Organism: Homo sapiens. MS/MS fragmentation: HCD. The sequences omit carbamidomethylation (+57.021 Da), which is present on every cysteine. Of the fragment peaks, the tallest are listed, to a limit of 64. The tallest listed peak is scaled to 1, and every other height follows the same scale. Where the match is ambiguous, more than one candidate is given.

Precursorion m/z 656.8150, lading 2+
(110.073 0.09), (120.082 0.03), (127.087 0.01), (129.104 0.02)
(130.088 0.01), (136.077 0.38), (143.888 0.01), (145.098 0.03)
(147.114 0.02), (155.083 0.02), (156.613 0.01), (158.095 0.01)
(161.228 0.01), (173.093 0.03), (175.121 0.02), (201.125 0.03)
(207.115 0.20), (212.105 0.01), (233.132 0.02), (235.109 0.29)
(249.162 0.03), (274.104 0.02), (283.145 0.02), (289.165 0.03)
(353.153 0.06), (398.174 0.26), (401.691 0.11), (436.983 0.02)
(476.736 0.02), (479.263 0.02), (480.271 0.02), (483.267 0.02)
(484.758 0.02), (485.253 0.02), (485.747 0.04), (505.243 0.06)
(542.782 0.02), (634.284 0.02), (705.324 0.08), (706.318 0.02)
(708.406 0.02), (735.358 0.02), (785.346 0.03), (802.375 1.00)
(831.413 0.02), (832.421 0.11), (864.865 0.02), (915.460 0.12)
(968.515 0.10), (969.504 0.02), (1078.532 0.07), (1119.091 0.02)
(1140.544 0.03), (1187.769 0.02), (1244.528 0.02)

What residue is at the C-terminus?
R, arginine.

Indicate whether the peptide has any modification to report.
No, none.

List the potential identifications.
#1 SFYLPAESENR - 0.99

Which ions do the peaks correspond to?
{"175.121": "y1 +R", "289.165": "y2 +N", "505.243": "y4 +SE", "634.284": "y5 +E", "705.324": "y6 +A", "802.375": "y7 +P", "401.691": "y7 2+", "915.460": "y8 +L", "1078.532": "y9 +Y", "235.109": "b2 +SF", "398.174": "b3 +Y", "158.095": "y1-NH3", "785.346": "y7-NH3", "207.115": "a2", "120.082": "imm F", "136.077": "imm Y"}

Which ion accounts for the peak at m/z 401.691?
m/z 401.691 = y7 2+; the last 7 residues (PAESENR), charge 2+.

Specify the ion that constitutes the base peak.
m/z 802.375: y7, the last 7 residues (PAESENR), charge 1+.

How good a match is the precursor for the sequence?
Calculated m/z: 656.8120; error: +4.5 ppm.

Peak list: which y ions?
y1, y2, y4, y5, y6, y7, y8 and y9.